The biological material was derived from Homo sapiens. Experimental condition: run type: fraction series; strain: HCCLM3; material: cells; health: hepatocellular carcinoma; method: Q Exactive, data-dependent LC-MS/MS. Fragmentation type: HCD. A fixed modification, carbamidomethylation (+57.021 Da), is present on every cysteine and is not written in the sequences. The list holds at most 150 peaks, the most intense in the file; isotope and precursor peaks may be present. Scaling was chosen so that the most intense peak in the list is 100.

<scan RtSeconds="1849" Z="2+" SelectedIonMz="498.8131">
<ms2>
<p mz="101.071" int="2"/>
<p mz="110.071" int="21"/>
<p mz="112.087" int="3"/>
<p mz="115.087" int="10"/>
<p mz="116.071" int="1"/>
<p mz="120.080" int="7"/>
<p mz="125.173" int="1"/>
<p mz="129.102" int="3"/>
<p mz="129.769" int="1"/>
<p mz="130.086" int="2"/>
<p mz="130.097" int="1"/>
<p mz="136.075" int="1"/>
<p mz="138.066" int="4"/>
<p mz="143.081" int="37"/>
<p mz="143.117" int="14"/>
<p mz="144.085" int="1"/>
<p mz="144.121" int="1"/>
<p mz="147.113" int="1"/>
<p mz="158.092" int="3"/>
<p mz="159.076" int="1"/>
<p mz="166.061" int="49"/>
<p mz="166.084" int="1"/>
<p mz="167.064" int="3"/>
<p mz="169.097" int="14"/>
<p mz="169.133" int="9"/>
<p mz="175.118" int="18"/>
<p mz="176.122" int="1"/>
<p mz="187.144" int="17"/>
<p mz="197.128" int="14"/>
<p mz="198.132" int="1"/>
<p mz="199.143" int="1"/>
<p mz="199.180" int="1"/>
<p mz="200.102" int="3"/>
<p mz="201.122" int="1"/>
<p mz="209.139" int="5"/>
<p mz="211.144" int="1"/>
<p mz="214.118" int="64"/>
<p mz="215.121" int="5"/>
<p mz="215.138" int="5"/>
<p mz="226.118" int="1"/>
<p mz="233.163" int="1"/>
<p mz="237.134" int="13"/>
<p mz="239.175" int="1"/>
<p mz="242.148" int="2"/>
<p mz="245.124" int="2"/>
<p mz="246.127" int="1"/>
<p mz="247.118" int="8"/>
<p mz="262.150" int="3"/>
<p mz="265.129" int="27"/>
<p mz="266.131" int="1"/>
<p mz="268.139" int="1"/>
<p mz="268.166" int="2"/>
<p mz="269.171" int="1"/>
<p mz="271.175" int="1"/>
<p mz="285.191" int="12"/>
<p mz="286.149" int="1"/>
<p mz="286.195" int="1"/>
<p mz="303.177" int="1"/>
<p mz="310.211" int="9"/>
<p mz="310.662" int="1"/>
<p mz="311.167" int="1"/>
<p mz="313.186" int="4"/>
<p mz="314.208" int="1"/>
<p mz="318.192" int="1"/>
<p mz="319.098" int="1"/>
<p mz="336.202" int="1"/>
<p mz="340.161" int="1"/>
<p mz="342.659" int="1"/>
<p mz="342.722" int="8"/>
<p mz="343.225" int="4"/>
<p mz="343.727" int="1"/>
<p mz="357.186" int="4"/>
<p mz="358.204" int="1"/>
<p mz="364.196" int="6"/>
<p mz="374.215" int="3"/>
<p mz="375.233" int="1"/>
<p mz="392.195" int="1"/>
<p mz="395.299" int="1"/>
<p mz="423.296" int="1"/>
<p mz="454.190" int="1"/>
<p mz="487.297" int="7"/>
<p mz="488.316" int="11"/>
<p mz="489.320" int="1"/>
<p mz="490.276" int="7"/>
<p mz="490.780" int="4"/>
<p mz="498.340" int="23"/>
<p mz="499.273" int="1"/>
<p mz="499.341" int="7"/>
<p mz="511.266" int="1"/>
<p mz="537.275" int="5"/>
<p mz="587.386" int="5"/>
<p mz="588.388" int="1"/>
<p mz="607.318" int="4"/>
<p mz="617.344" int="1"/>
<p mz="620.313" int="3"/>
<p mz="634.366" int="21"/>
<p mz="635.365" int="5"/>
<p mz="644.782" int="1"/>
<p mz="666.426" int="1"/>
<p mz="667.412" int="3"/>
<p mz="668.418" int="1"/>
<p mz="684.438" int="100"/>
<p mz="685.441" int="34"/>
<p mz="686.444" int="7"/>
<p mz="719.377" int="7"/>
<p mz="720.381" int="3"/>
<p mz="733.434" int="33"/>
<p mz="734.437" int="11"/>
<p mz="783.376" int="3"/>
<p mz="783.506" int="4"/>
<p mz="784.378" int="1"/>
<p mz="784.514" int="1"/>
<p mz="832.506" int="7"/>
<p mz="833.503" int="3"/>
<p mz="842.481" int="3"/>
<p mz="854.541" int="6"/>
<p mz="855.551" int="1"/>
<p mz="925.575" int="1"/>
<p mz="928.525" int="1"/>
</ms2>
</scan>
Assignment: AAAVPVIISR
Reliability: near certain, 99%
Calculated mass: 995.6128 Da; Mass error: -1.1 ppm; Bonds covered: 9 of 9; Protein: Dr1-associated corepressor (DRAP1, Q14919)
Fragment annotation: 175.118 [y1] | 262.150 [y2] | 375.233 [y3] | 488.316 [y4] | 587.386 [y5] | 684.438 [y6] | 342.722 [y6²⁺] | 783.506 [y7] | 854.541 [y8] | 925.575 [y9] | 143.081 [b2] | 214.118 [b3] | 313.186 [b4] | 158.092 [y1-NH3] | 245.124 [y2-NH3] | 358.204 [y3-NH3] | 285.191 [y5-H2O²⁺] | 666.426 [y6-H2O] | 667.412 [y6-NH3] | 115.087 [a2] | 169.133 [internal VP-CO] | 197.128 [internal VP] | 201.122 [internal IS] | 242.148 [internal AAV] | 268.166 [internal AVP] | 310.211 [internal PVI] | 314.208 [internal IIS] | 423.296 [internal PVII] | 112.087 [Imm-R-NH3] | 144.085 [b2+i] | 176.122 [y1+i] | 198.132 [internal VP+i] | 215.121 [b3+i] | 269.171 [internal AVP+i] | 343.225 [y6²⁺+i] | 343.727 [y6²⁺+2i] | 489.320 [y4+i] | 588.388 [y5+i] | 668.418 [y6-NH3+i] | 685.441 [y6+i] | 686.444 [y6+2i] | 784.514 [y7+i] | 855.551 [y8+i]